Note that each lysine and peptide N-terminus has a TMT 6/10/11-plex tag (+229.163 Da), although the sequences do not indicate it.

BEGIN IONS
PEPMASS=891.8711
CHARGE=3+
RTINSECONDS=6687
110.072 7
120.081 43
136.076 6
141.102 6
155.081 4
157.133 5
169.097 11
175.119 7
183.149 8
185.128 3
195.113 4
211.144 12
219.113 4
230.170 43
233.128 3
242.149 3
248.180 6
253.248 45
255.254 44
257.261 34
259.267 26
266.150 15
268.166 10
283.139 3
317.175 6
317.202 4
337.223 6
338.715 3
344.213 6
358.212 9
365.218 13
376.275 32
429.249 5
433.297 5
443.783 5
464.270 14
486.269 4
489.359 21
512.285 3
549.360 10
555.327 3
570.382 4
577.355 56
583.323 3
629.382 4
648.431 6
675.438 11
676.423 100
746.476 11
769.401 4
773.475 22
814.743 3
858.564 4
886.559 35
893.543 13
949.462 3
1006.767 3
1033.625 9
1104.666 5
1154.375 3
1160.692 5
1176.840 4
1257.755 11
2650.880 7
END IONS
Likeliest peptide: SFLVPLFALQAPPAVFAWIK
Match confidence: near certain
Mods: only the fixed ones
Theoretical neutral mass: 2672.5864 Da
Intensity explained: 70%
Protein: Uncharacterized protein (KIW84_071702, A0A9D4VJF0)
Location: 112-131
Organism: Pisum sativum
Measured neutral mass: 2672.591 Da
Order not fixed by the main ion series: L9-A11, P13-V15
Explained peaks:
- imm(F), 120.081
- AP-CO internal, 141.102
- AL-CO internal, 157.133
- AP internal, 169.097
- PL-CO internal, 183.149
- AL internal, 185.128
- PP internal, 195.113
- PL internal, 211.144
- FA internal, 219.113
- cleaved tag, 230.170
- LQ internal, 242.149
- APP internal, 266.150
- PAV internal, 268.166
- b(1), 317.202
- PLF internal, 358.212
- PPAV internal, 365.218
- y(1), 376.275
- PLFA internal, 429.249
- b(2), 464.270
- PAVFA internal, 486.269
- y(2), 489.359
- PPAVF internal, 512.285
- a(3), 549.360
- b(3), 577.355
- PPAVFA internal, 583.323
- y(9)++, 629.382
- a(4), 648.431
- y(3), 675.438
- b(4), 676.423
- y(4), 746.476
- b(5), 773.475
- a(6), 858.564
- b(6), 886.559
- y(5), 893.543
- b(7), 1033.625
- b(8), 1104.666
- y(8), 1160.692
- y(9), 1257.755

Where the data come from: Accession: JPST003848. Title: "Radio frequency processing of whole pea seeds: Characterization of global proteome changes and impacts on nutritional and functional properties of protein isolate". Sample: Lathyrus oleraceus subsp. oleraceus. The proteins were cleaved with trypsin. Acquisition was done on Q Exactive.